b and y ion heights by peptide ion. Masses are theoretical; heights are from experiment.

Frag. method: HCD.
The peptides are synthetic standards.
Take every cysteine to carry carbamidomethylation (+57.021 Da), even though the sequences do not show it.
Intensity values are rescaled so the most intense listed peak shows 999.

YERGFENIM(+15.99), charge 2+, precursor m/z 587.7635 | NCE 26
166.053:999 y1
1009.474:947 b8
896.390:703 b7
279.137:269 y2
782.347:201 b6
448.698:139 b7^2
653.304:73 b5
505.241:69 b8^2
393.180:53 y3
882.414:46 y7
1011.456:33 y8
293.113:27 b2
522.223:18 y4
506.232:16 y8^2
506.236:16 b4
726.313:7 y6
391.677:5 b6^2

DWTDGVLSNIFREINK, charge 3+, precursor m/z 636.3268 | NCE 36
1120.611:999 y9
1233.695:719 y10
302.114:640 b2
261.156:543 y2
617.351:486 y10^2
806.452:464 y6
803.433:401 y14^2
1033.579:389 y8
695.396:299 y12^2
919.536:291 y7
147.113:217 y1
659.383:197 y5
560.809:186 y9^2
752.910:117 y13^2
374.240:71 y3

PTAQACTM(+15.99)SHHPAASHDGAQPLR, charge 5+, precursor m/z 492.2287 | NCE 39
641.373:999 y6
385.256:907 y3
756.400:819 y7
175.119:765 y1
398.203:685 b4
610.313:538 y12^2
447.233:483 y8^2
199.108:341 b2
469.241:316 b5
270.145:242 b3
1219.618:229 y12
526.268:209 y10^2
980.491:197 y9
490.749:186 y9^2
513.314:183 y4
561.786:177 y11^2
893.459:145 y8
678.842:136 y13^2
498.583:113 y14^3

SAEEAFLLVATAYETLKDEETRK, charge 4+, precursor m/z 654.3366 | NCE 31
827.918:999 y14^2
877.452:554 y15^2
792.399:419 y13^2
933.994:297 y16^2
706.357:254 y11^2
748.351:187 b7
861.435:177 b8
741.875:169 y12^2
159.076:146 b2
990.536:120 y17^2
635.267:119 b6
819.423:119 y21^3
288.119:71 b3
552.281:62 y14^3

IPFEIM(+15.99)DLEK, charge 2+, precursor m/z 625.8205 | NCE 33
569.278:999 y9^2
1040.497:387 y8
893.428:333 y7
764.386:192 y6
147.113:124 y1
211.144:120 b2
651.302:120 y5
1137.550:109 y9
389.239:99 y3
487.255:94 b4
504.266:82 y4
276.155:65 y2
862.401:63 b7
520.752:30 y8^2
358.213:21 b3
600.339:11 b5
1104.528:7 b9
975.486:5 b8
382.697:5 y6^2

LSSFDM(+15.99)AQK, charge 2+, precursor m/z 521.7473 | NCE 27
842.371:999 y7
201.123:774 b2
929.403:730 y8
608.271:346 y5
147.113:318 y1
755.339:218 y6
493.244:199 y4
465.205:157 y8^2
421.689:139 y7^2
275.171:81 y2
378.173:59 y6^2

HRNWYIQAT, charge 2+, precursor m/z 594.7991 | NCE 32
499.751:999 b7^2
379.180:866 b5^2
757.353:852 b5
870.437:821 b6
435.722:547 b6^2
998.495:226 b7
120.066:226 y1
594.290:222 b4
535.270:216 b8^2
297.648:134 b4^2
191.103:115 y2
294.167:85 b2
319.161:83 y3
408.210:47 b3
1069.533:36 b8
1051.532:30 y8
526.270:18 y8^2
432.245:11 y4

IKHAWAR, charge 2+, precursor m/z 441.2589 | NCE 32
320.669:999 y5^2
640.331:936 y5
503.272:557 y4
432.235:204 y3
384.717:136 y6^2
175.119:131 y1
242.186:72 b2
768.426:41 y6

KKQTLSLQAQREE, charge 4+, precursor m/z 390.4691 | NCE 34
129.102:999 b2^2
632.300:841 y5
561.263:783 y4
433.204:751 y3
148.060:498 y1
400.255:366 b7^2
686.420:271 b6
343.713:206 b6^2
599.388:123 b5
257.197:65 b2
300.197:61 b5^2
486.303:56 b4
385.256:56 b3
799.504:44 b7
316.654:43 y5^2
499.803:41 b9^2
760.358:33 y6
464.285:29 b8^2
281.135:24 y4^2
277.103:23 y2

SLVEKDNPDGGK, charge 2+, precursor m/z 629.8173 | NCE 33
201.123:999 b2
959.443:696 y9
529.759:657 y10^2
1058.511:570 y10
473.235:442 y5
702.305:415 y7
261.156:396 y3
830.400:316 y8
300.192:306 b3
587.278:272 y6
586.301:265 y11^2
147.113:249 y1
786.399:210 b7

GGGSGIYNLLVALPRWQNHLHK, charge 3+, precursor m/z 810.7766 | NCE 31
1001.560:999 y16^2
284.172:969 y2
806.465:764 y13^2
316.125:626 b5
920.029:579 y15^2
700.389:467 y11^2
749.923:398 y12^2
259.104:358 b4
429.209:352 b6
147.113:342 y1
863.007:300 y14^2
1215.649:272 y9
1215.673:272 b13
608.328:258 y9^2
172.072:252 b3
1086.613:232 y18^2
664.870:209 y10^2
397.256:200 y3
115.050:152 b2
1328.733:120 y10
819.400:110 b9
1118.597:108 y8
1058.102:104 y17^2
776.416:87 y6
534.315:87 y4

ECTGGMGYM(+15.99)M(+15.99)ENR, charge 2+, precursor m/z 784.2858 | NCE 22
932.360:999 y7
639.749:532 y11^2
1177.443:404 y10
712.275:367 y5
1278.491:328 y11
290.081:325 b2
1120.422:236 y9
1063.401:231 y8
565.240:226 y4
875.339:215 y6
289.162:215 y2
589.225:179 y10^2
636.212:138 b6
418.204:134 y3
175.119:131 y1
391.128:125 b3
719.765:88 y12^2
560.715:76 y9^2
532.204:72 y8^2
505.171:39 b5
448.150:31 b4
856.296:28 b8

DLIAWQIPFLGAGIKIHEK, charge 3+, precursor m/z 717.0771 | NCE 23
904.515:999 y16^2
868.996:848 y15^2
869.009:848 b16^2
775.956:520 y14^2
342.202:408 b3
655.385:383 y12^2
229.118:373 b2
711.927:372 y13^2
413.239:291 b4
961.057:160 y17^2
599.319:109 b5
1309.763:74 y12
840.461:47 b7
727.377:44 b6
952.557:32 y9
824.499:14 y7
276.155:7 y2
476.782:7 y9^2
654.393:7 y5
533.324:6 y10^2
606.859:5 y11^2
812.466:5 b15^2
147.113:5 y1

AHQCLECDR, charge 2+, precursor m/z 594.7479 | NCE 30
209.103:999 b2
980.392:796 y7
559.229:469 y8^2
852.334:401 y6
337.162:97 b3
175.119:83 y1
692.303:73 y5
579.219:56 y4